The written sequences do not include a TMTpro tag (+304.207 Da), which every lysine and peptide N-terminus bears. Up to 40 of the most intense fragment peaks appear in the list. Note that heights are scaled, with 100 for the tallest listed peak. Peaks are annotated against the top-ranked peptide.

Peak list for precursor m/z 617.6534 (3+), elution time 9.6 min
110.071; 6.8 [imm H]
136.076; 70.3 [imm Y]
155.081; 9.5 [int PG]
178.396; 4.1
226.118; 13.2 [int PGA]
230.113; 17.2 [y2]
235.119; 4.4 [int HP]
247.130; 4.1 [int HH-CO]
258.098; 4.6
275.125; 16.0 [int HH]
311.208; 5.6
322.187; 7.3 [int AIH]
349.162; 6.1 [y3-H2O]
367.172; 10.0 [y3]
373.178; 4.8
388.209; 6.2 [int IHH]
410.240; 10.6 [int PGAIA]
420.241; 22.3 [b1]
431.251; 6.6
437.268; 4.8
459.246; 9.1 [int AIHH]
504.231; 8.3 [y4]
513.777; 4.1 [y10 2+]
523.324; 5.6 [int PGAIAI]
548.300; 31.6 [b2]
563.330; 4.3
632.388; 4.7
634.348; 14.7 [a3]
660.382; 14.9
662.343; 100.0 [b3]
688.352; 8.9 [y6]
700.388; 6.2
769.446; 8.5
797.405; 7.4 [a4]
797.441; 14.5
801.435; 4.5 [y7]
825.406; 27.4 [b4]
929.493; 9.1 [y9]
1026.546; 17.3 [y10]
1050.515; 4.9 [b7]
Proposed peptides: {"DQNYPGAIAIHHPN": "confident"}
Modified residues: only the fixed ones
Formula: C76[13C]7H124N22[15N]2O24
Theoretical neutral mass: 1849.9396 Da
Explained intensity: 85%
Bond coverage: 10 of 13
Protein match: Protease 1 (P15636)
Measured neutral mass: 1849.938 Da
Order taken from the database: G6-A7, A9-I10, P13-N14

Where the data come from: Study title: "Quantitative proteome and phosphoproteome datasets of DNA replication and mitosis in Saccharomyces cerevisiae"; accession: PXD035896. Derived from Saccharomyces cerevisiae. Cells harvested by centrifugation, rinsed with 20% TCA, digested, TMT-labelled and multiplexed; proteome and phosphopeptide-enriched fractions analysed on Orbitrap Fusion Lumos and Orbitrap Eclipse. Recorded for this sample: strain: W303; material: cells; genotype: wild type; medium: YEPD (yeast extract, peptone, glucose); method: TMT isobaric labelling. Digested with trypsin. Fragmentation = HCD.